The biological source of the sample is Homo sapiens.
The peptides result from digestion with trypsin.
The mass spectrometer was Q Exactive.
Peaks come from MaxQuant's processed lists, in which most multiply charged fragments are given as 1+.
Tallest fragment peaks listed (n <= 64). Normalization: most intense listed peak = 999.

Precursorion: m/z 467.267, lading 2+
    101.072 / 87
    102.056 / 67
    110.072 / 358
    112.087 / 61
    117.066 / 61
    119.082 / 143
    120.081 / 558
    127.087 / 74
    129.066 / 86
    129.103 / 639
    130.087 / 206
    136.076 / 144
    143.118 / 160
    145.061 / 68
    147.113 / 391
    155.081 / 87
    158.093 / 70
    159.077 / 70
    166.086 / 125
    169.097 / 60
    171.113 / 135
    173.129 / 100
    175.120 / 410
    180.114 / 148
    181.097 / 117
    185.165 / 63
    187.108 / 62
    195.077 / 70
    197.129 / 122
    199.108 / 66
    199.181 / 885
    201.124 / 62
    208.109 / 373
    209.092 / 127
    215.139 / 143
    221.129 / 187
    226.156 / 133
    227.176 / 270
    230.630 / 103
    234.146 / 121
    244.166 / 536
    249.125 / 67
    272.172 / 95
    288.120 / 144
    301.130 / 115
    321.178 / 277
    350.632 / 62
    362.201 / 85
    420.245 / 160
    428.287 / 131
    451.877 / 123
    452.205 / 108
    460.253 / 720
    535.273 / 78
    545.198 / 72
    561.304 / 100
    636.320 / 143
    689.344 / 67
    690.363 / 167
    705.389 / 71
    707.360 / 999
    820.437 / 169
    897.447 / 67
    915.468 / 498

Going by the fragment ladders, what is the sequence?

Neutral precursor mass: 932.519 Da, from m/z 467.267 at charge 2+.

Start at 19.018 (water plus a proton) and follow the y series from the C-terminus:
y1 147.113: +128.095 = K
y2 234.146: +87.033 = S
y3 321.178: +87.032 = S
y4 420.245: +99.067 = V
y5 535.273: +115.028 = D
y6 636.320: +101.047 = T
y7 707.360: +71.040 = A
y8 820.437: +113.077 = L/I
MH+ - last y ion: 113.09 = L/I

It matches ILATDVSSK, which is 932.518 Da by calculation. Note that the steps do not separate L from I.

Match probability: 99%
Peak labels: y7 707.360 | a2 199.181 | y1-H2O 129.103 | y1 147.113 | y3 321.178 | b2 227.176 | y1-NH3 130.087 | y8 820.437 | y4 420.245 | int(ATD) 288.120 | y6 636.320 | y2 234.146 | y5 535.273 | y7-H2O 689.344